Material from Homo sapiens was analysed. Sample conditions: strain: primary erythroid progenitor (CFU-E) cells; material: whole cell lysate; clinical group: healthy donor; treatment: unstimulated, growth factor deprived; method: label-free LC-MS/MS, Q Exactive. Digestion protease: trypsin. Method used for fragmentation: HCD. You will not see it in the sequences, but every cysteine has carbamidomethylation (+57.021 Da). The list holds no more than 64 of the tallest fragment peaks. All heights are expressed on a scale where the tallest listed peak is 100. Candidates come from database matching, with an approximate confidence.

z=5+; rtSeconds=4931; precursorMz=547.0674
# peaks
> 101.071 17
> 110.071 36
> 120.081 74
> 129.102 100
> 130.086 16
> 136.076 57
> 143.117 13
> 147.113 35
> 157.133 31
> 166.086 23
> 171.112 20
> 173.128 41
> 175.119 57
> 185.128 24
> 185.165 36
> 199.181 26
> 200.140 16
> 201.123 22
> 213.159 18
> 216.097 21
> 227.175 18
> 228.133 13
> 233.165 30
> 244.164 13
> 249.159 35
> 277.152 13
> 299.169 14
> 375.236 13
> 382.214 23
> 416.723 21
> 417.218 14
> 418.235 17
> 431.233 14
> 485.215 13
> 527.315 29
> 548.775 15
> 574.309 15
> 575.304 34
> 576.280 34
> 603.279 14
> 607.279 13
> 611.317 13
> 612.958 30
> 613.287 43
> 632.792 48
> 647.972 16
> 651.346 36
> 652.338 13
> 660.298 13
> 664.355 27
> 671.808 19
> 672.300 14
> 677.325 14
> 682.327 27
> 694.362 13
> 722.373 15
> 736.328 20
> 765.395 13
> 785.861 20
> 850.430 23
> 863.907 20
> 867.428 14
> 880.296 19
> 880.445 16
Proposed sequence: LANYTNLSQGVVEHEEDEESRRR (confidence 99%)
Error: +1.8 ppm | Protein match: Solute carrier family 12 member 7 (SLC12A7, Q9Y666) | Protein's organism: Homo sapiens | Precursor neutral mass: 2730.301 Da | Residues whose order the peaks leave open: L1-A2, Y4-N6, S8-Q9, G10-V11, E15-D17, E18-S20
Annotation:
175.119 y(1)
244.164 y(3)^2+
416.723 y(6)^2+
603.279 y(9)^2+
671.808 y(10)^2+
736.328 y(11)^2+
785.861 y(12)^2+
863.907 y(14)^2+
576.280 y(14)^3+
647.972 y(16)^3+
185.128 b(2)
299.169 b(3)
677.325 b(6)
660.298 b(6)-17
157.133 a(2)
101.071 imm Q
110.071 imm H
136.076 imm Y